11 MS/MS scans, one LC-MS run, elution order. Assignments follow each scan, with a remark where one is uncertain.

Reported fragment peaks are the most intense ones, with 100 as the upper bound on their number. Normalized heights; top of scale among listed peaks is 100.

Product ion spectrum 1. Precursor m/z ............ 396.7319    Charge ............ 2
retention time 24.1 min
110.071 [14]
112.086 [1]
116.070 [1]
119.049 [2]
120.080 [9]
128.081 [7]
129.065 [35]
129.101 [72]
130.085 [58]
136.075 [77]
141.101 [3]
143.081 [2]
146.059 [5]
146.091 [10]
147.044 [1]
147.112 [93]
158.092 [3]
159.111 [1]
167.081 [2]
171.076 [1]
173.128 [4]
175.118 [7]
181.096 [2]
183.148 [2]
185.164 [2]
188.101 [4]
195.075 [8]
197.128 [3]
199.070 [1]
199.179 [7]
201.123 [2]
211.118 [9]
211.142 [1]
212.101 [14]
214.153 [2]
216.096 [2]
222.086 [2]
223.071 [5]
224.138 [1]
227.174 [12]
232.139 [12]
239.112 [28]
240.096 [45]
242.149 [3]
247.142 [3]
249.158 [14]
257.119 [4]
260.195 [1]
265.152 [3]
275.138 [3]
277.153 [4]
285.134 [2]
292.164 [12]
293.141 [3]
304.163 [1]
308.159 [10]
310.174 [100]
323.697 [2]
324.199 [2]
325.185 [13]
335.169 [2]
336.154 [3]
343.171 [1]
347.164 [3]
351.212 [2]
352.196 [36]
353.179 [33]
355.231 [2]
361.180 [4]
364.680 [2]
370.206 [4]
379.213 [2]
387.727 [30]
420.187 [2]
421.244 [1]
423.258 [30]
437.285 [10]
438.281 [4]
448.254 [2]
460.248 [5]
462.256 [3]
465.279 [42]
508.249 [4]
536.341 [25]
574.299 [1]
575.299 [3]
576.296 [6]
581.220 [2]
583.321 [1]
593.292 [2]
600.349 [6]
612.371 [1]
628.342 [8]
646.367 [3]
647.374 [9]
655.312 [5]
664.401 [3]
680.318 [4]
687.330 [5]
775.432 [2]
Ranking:
1) GAQLLYK	95%
Molecular formula: C37H61N9O10 | Matched intensity: 74% | Bonds covered: 5 of 6
Peak assignments: b2 129.065, y1-H2O 129.101, y1-NH3 130.085, imm. Y 136.075, y1 147.112, internal LL-CO 199.179, internal QL-CO 214.153, internal LL 227.174, b3-H2O 239.112, b3-NH3 240.096, internal QL 242.149, internal LY-CO 249.158, b3 257.119, internal LY 277.153, y2-H2O 292.164, y2 310.174, b4-H2O 352.196, b4-NH3 353.179, internal QLL 355.231, b4 370.206, prec-H2O++ 387.727, y3 423.258, b5-H2O 465.279, y4 536.341, b6-H2O 628.342, y5-NH3 647.374, y5 664.401

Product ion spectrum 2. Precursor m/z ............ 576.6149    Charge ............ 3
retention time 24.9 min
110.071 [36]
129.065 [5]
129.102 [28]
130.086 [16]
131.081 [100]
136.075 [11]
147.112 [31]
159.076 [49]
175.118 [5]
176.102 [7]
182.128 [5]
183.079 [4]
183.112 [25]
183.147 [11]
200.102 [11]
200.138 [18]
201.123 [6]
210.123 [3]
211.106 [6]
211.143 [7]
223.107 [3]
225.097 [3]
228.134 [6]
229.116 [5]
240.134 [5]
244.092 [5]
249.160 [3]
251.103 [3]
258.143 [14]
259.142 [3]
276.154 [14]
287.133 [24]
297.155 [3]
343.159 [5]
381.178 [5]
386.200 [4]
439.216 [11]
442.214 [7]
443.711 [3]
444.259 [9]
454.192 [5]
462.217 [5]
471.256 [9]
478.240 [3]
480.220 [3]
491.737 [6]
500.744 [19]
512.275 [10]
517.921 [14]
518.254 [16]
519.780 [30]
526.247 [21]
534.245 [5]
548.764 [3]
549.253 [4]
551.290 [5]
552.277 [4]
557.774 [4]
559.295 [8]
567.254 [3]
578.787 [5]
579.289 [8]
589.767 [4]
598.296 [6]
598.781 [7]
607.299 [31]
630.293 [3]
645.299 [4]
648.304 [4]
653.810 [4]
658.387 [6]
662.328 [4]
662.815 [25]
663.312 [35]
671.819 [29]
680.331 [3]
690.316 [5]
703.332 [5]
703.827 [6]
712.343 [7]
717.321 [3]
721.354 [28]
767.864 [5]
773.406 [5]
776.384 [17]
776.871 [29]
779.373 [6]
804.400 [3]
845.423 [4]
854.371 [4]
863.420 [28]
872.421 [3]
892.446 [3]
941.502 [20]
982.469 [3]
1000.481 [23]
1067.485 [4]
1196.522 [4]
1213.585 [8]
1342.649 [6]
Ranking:
1) SAQVEGGVHSLHSYEK	99%
Molecular formula: C74H114N22O26 | Matched intensity: 69% | Bonds covered: 13 of 15
Peak assignments: imm. H 110.071, y1-H2O 129.102, y1-NH3 130.086, a2 131.081, imm. Y 136.075, y1 147.112, b2 159.076, internal SL-H2O 183.112, internal AQ 200.102, internal QV-CO 200.138, internal SL 201.123, y3-H2O++ 211.106, internal SY-CO 223.107, internal HS 225.097, internal QV 228.134, internal VE 229.116, internal EGG 244.092, internal SY 251.103, y2-H2O 258.143, y2 276.154, b3 287.133, internal VEGG 343.159, b4 386.200, y3 439.216, y8-H2O++ 491.737, y8++ 500.744, y4 526.247, y10++ 578.787, y11-H2O++ 598.296, y11-NH3++ 598.781, y11++ 607.299, y5-H2O 645.299, y12-H2O++ 662.815, y5 663.312, y12++ 671.819, y13-H2O++ 712.343, y13++ 721.354, y6 776.384, y14-NH3++ 776.871, y7 863.420, y8-H2O 982.469, y8 1000.481, y11 1213.585

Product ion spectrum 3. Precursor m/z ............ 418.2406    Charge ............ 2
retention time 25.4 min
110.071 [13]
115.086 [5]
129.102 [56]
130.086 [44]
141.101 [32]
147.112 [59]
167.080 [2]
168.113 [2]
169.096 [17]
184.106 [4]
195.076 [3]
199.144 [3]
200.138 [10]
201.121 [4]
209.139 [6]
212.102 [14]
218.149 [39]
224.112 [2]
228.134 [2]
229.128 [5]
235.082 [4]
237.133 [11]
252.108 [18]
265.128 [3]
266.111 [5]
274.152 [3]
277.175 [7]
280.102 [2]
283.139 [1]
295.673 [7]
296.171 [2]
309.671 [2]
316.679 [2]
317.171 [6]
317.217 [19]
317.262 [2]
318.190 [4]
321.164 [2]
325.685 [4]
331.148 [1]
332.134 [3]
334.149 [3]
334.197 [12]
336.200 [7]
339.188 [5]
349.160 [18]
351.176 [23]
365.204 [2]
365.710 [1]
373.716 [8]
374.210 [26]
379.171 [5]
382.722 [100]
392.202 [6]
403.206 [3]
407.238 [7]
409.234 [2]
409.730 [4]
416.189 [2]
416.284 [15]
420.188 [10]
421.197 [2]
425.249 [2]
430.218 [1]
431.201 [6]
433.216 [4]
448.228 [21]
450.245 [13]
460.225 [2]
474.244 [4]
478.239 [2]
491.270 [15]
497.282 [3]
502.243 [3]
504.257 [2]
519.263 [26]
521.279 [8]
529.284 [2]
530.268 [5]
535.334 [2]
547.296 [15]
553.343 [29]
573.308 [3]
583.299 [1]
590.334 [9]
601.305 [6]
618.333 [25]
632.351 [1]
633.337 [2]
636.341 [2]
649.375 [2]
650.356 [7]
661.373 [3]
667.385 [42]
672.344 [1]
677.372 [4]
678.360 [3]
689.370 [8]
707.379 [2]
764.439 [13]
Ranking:
1) APNHVVAK	99%
Molecular formula: C37H62N12O10 | Matched intensity: 83% | Bonds covered: 7 of 7
Peak assignments: imm. H 110.071, y1-H2O 129.102, y1-NH3 130.086, a2 141.101, y1 147.112, b2 169.096, internal PN-CO 184.106, internal VV 199.144, y2-H2O 200.138, y2-NH3 201.121, internal HV-CO 209.139, internal PN 212.102, y2 218.149, internal NH-CO 224.112, internal HV 237.133, internal NH 252.108, b3-H2O 265.128, b3-NH3 266.111, y5++ 277.175, b3 283.139, b6++ 309.671, y3 317.217, y6-NH3++ 325.685, y6++ 334.197, internal HVV 336.200, internal PNH 349.160, internal NHV 351.176, y7-NH3++ 374.210, y7++ 382.722, internal HVVA 407.238, prec-H2O++ 409.234, prec-NH3++ 409.730, y4 416.284, internal PNHV 448.228, internal NHVV 450.245, a5 491.270, b5-NH3 502.243, b5 519.263, internal PNHVV 547.296, y5 553.343, a6 590.334, b6-NH3 601.305, b6 618.333, y6-NH3 650.356, a7 661.373, y6 667.385, b7-NH3 672.344, b7 689.370, y7 764.439

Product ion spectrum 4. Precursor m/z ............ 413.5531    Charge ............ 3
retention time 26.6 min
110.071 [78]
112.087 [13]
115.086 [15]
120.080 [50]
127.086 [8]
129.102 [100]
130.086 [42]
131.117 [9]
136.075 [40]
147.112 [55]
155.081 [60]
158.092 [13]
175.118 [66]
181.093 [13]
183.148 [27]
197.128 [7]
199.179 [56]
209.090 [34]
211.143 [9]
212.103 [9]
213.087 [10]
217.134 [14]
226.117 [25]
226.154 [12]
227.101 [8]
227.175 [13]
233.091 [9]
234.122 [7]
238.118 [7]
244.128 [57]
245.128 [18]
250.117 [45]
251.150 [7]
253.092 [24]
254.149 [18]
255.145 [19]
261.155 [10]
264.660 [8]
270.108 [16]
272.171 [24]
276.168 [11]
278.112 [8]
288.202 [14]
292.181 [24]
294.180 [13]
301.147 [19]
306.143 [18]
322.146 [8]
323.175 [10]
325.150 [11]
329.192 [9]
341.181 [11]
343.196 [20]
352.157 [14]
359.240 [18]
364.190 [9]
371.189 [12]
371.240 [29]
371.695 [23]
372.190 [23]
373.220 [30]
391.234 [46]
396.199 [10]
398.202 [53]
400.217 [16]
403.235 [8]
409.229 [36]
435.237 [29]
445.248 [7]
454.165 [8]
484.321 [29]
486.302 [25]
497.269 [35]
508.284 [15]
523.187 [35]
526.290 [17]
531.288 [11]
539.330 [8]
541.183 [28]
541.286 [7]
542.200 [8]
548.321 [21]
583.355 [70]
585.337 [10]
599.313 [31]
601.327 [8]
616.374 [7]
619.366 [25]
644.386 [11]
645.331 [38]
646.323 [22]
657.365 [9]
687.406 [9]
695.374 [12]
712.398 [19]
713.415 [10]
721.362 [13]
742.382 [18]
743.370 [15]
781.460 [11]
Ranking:
1) KDPGVPNS[-18.0106]APFK	85%
Molecular formula: C57H87N15O16 | Matched intensity: 32% | Bonds covered: 9 of 11
Peak assignments: imm. F 120.080, y1-H2O 129.102, y1-NH3 130.086, y1 147.112, b2-H2O 226.117, b2-NH3 227.101, internal S[-18.0106]AP 238.118, b2 244.128, internal PGV 254.149, internal DPG 270.108, y2-H2O 276.168, y2 294.180, b3 341.181, internal PNS[-18.0106]A 352.157, y7++ 371.695, y3-H2O 373.220, y3 391.234, b4 398.202, y4-NH3 445.248, b5 497.269, y5 531.288, y6 645.331, y7 742.382

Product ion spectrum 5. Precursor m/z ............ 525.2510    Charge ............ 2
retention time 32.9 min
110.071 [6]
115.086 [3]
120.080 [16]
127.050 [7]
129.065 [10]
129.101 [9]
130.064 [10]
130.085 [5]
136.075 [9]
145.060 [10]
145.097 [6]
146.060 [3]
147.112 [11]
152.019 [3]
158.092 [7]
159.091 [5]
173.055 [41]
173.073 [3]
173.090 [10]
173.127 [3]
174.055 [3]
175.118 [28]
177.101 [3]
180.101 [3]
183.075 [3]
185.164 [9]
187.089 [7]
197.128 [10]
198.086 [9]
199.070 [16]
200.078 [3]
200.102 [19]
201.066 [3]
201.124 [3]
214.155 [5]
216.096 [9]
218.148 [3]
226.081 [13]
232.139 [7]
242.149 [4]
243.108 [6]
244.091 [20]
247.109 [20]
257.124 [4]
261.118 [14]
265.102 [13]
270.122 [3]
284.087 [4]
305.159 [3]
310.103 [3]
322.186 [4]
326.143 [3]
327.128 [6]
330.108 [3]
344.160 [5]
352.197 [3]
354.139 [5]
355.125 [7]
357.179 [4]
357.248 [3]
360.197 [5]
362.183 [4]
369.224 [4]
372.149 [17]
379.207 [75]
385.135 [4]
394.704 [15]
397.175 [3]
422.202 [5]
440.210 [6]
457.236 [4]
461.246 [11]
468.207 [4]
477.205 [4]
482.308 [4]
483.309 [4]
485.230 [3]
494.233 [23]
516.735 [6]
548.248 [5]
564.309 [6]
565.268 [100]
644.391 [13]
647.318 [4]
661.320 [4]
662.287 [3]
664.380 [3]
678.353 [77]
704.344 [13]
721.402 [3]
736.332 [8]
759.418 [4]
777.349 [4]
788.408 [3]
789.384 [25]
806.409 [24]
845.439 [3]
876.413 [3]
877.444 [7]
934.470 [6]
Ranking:
1) N[+0.9840]GAQIADGFR	99%
Molecular formula: C44H68N14O16 | Matched intensity: 62% | Bonds covered: 9 of 9
Peak assignments: imm. F 120.080, internal GA 129.065, a2 145.060, y1-NH3 158.092, b2 173.055, y1 175.118, internal AQ 200.102, internal QI-CO 214.155, a3 216.096, b3-H2O 226.081, internal QI 242.149, b3 244.091, internal GAQ 257.124, y2-NH3 305.159, y2 322.186, b4-H2O 354.139, b4-NH3 355.125, y3-NH3 362.183, b4 372.149, y3 379.207, y7-H2O++ 394.704, a5 457.236, b5-NH3 468.207, y4-NH3 477.205, b5 485.230, y4 494.233, prec-NH3++ 516.735, y5-NH3 548.248, y5 565.268, y6-NH3 661.320, y6 678.353, y7-H2O 788.408, y7-NH3 789.384, y7 806.409, y8 877.444, y9 934.470

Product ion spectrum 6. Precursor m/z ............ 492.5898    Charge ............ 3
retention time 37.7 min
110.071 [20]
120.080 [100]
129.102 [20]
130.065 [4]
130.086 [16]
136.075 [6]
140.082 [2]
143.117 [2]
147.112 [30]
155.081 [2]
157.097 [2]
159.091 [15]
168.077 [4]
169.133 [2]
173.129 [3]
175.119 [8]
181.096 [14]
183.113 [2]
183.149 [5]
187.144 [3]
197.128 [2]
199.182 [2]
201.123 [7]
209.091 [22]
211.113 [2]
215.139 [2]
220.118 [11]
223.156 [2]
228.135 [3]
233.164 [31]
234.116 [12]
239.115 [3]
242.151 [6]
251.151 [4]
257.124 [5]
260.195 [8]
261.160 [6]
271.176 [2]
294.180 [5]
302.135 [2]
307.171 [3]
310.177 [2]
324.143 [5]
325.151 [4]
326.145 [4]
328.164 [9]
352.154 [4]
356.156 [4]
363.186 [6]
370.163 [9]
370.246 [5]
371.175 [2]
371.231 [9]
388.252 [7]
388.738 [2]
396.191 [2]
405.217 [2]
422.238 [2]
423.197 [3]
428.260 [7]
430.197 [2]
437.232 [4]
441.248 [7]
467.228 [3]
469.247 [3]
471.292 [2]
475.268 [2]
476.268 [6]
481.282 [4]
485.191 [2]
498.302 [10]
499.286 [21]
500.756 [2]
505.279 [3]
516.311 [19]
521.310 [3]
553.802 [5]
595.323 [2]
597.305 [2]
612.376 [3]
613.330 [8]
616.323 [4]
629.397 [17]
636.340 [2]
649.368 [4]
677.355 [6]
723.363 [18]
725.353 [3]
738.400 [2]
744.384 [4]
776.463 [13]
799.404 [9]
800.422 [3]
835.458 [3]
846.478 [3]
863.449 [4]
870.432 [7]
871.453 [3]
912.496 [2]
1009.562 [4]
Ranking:
1) QGTT[-18.0106]PPIWHLTDK	55%
2) QGT[-18.0106]TPPIWHLTDK	30%
Peak assignments for the leading candidate: imm. H 110.071, y1-H2O 129.102, y1-NH3 130.086, y1 147.112, imm. W 159.091, b2-H2O 168.077, y5++ 307.171, y3 363.186, internal IWH 437.232, b5 467.228, y4 476.268, b9++ 500.756, y8++ 505.279, y9++ 553.802, y10++ 595.323, y5 613.330, a7 649.368, b7 677.355, y6 799.404, b8 863.449, y7 912.496, y8 1009.562

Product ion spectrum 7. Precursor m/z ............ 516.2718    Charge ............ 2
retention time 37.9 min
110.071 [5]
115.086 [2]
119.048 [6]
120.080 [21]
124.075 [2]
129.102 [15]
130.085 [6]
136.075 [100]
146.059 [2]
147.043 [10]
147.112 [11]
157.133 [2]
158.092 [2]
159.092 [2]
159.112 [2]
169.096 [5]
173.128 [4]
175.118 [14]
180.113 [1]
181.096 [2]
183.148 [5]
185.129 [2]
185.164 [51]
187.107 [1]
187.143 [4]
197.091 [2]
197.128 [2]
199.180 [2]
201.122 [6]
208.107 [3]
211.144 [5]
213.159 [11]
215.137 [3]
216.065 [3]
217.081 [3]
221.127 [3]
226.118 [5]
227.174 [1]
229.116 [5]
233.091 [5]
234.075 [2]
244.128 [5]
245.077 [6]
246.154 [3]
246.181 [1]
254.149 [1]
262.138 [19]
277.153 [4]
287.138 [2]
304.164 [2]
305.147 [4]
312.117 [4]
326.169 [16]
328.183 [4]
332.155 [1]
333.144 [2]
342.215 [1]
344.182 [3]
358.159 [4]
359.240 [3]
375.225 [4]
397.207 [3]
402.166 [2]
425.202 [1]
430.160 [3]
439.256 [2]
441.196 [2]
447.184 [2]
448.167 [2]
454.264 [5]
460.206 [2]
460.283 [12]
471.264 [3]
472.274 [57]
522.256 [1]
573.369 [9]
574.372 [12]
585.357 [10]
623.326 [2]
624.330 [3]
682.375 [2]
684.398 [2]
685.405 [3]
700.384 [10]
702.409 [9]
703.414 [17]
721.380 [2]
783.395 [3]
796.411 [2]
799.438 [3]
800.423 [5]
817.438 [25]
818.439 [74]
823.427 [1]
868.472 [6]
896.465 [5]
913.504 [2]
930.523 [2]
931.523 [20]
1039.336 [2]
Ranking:
1) YS[-18.0106]VDIPLDK	90%
Molecular formula: C48H74N10O15 | Matched intensity: 38% | Bonds covered: 8 of 8
Peak assignments: y1-H2O 129.102, y1-NH3 130.085, imm. Y 136.075, y1 147.112, b2 233.091, y2-H2O 244.128, y2 262.138, a3 304.164, internal DIP 326.169, internal VDI 328.183, b3 332.155, y3 375.225, internal S[-18.0106]VDI 397.207, internal DIPL 439.256, b4 447.184, y4-H2O 454.264, y4 472.274, y5 585.357, y6-H2O 682.375, y6 700.384, y8 868.472

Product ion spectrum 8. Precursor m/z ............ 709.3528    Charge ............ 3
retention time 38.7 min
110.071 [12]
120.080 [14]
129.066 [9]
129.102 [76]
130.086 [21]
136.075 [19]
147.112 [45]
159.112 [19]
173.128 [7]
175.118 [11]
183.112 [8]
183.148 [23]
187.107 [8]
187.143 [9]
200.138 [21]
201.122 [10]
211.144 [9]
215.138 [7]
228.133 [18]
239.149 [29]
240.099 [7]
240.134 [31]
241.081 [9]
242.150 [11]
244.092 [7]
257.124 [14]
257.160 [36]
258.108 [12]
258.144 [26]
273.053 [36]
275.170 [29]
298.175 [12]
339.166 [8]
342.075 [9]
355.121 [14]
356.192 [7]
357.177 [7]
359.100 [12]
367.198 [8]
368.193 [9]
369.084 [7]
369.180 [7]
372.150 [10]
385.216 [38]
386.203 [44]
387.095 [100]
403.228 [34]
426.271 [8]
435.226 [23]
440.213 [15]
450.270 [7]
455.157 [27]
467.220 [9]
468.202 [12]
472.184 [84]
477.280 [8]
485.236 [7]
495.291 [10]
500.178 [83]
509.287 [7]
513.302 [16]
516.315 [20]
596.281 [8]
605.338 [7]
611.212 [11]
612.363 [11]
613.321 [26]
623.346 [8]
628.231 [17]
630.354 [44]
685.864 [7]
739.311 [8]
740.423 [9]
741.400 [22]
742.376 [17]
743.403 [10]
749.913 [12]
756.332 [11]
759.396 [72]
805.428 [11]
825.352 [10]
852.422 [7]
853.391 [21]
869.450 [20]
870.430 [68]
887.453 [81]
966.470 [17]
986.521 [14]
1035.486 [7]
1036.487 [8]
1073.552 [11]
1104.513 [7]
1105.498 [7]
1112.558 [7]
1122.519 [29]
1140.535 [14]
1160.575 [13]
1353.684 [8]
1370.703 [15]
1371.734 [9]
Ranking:
1) C[+39.9949]ENIQKPLSSVQENIQQK	75%
Peak assignments: y1-H2O 129.102, y1-NH3 130.086, y1 147.112, internal SV-CO 159.112, internal LS-CO 173.128, internal LS-H2O 183.112, internal PL-CO 183.148, internal SV 187.107, internal NI-CO 200.138, internal LS 201.122, internal PL 211.144, internal NI 228.133, internal QE-H2O 240.099, internal IQ 242.150, internal EN 244.092, internal QQ 257.124, y2-H2O 257.160, internal QE 258.108, y2-NH3 258.144, b2 273.053, y2 275.170, internal PLS 298.175, internal ENI-H2O 339.166, internal NIQ 356.192, internal ENI 357.177, a3 359.100, b3-H2O 369.084, internal QEN 372.150, y3-H2O 385.216, y3-NH3 386.203, b3 387.095, y3 403.228, internal KPLS 426.271, y7-H2O++ 435.226, a4 472.184, internal ENIQ 485.236, b4 500.178, y4 516.315, b5-NH3 611.212, y5-NH3 613.321, b5 628.231, y5 630.354, y12++ 685.864, b6-NH3 739.311, y6-NH3 742.376, y13++ 749.913, b6 756.332, y6 759.396, y14-NH3++ 805.428, b7 853.391, y7-H2O 869.450, y7-NH3 870.430, y7 887.453, b8 966.470, y8 986.521, b9-H2O 1035.486, b9-H2O M+1 1036.487, y9 1073.552, b10-H2O 1122.519, b10 1140.535, y10 1160.575, y12-NH3 1353.684

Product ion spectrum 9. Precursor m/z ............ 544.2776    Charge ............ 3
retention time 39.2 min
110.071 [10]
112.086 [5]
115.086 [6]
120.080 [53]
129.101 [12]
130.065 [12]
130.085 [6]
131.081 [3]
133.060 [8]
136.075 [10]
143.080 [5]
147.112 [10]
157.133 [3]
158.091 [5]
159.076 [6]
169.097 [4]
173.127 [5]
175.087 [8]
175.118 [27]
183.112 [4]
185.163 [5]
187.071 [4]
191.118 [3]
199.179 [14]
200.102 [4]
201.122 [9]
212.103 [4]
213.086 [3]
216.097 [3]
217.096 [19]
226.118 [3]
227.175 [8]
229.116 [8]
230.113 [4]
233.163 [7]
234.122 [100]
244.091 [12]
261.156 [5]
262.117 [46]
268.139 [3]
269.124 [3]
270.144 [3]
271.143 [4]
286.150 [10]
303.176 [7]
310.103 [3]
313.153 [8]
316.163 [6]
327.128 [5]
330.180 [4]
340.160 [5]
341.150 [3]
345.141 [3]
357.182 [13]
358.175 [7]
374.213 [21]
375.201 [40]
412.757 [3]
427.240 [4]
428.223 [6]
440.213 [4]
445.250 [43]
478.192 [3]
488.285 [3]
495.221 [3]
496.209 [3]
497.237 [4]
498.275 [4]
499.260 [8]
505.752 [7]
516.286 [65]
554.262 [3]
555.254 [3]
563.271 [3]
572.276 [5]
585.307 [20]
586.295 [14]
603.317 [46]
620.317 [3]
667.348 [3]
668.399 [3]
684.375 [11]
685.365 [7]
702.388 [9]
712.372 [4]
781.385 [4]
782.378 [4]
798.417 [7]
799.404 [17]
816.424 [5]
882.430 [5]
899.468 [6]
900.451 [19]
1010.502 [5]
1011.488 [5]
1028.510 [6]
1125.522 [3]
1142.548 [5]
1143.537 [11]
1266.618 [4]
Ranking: unassigned

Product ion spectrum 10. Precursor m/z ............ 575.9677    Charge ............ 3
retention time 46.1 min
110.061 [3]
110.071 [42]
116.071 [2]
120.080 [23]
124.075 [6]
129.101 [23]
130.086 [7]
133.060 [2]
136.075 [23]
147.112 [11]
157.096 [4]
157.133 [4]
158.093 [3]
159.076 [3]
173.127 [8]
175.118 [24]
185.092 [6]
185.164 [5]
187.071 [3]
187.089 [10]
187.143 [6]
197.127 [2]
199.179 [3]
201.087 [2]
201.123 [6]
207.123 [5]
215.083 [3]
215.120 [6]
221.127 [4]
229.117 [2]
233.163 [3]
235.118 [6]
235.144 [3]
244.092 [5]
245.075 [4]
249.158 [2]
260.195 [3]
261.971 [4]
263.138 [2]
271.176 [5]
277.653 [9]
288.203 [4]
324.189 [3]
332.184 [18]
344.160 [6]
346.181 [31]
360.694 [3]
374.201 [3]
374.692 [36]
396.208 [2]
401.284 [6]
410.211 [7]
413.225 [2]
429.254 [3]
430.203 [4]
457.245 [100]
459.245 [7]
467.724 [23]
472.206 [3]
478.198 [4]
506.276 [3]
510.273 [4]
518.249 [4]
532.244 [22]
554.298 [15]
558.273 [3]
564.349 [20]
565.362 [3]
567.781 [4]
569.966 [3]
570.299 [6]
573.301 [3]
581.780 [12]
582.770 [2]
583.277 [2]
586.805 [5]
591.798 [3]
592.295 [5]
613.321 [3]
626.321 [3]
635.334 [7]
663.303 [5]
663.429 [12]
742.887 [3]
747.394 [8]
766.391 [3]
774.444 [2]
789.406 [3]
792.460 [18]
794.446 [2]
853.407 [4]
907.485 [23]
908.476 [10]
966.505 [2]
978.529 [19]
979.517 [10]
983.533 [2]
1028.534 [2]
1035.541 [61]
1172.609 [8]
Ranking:
1) M[+15.9949]LT[-18.0106]LPHGADEVYILR	85%
Molecular formula: C78H124N20O22S | Matched intensity: 65% | Bonds covered: 12 of 14
Peak assignments: imm. H 110.071, imm. Y 136.075, y1-NH3 158.093, internal AD-CO 159.076, y1 175.118, internal AD 187.071, b2-CH4SO 197.127, internal EV-CO 201.123, internal PH-CO 207.123, internal EV 229.117, internal PH 235.118, internal VY-CO 235.144, internal GAD 244.092, internal DE 245.075, internal VY 263.138, y2-NH3 271.176, y2 288.203, b3 344.160, b6++ 346.181, b7++ 374.692, y3 401.284, b8++ 410.211, a4 429.254, b4 457.245, b9++ 467.724, b10++ 532.244, b5 554.298, y4 564.349, prec-H2O+++ 569.966, prec-NH3+++ 570.299, b11++ 581.780, y10++ 586.805, y11-H2O++ 626.321, y11++ 635.334, b12++ 663.303, y6-H2O 774.444, y6 792.460, y7 907.485, y8 978.529, y9 1035.541, y10 1172.609

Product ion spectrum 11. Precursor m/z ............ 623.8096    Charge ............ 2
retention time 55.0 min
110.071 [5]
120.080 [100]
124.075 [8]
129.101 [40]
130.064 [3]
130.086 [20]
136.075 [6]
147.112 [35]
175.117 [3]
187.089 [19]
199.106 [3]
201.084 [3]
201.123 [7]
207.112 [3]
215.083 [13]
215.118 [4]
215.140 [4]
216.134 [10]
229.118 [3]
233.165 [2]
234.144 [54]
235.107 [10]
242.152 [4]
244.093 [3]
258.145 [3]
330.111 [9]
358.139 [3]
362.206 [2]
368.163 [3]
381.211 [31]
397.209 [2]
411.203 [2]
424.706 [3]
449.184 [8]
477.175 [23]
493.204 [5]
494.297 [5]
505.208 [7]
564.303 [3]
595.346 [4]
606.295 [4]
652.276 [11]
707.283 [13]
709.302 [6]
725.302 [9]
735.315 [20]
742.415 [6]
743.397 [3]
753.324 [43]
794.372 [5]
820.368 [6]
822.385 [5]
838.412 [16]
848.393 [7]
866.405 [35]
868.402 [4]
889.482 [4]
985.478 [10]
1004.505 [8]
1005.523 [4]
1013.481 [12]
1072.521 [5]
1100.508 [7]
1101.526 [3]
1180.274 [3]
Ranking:
1) M[+15.9949]LD[-18.0106]FFTIFSK	50%
Peak assignments: imm. F 120.080, y1-H2O 129.101, y1-NH3 130.086, y1 147.112, internal FS-CO 207.112, y2-H2O 216.134, y2 234.144, internal FS 235.107, b3 358.139, internal FTI 362.206, y3 381.211, internal D[-18.0106]FFT 493.204, y4 494.297, b4 505.208, y5 595.346, b5 652.276, b6-H2O 735.315, y6 742.415, b6 753.324, a7 838.412, b7-H2O 848.393, b7 866.405, y7 889.482, a8 985.478, b8 1013.481, b9 1100.508

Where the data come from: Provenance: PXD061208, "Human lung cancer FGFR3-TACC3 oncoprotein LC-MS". Sampled organism(s): Homo sapiens. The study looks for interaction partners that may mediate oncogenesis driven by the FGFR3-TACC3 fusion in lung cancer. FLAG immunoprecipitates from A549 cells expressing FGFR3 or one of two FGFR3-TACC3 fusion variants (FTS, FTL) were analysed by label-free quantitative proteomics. Conditions of this sample: strain: A549; material: cell lysate immunoprecipitate; genotype: FGFR3 overexpression; extract: anti-FLAG immunoprecipitation. Digestion of the proteins employed trypsin. Recorded with HCD fragmentation (instrument: Orbitrap Exploris 480).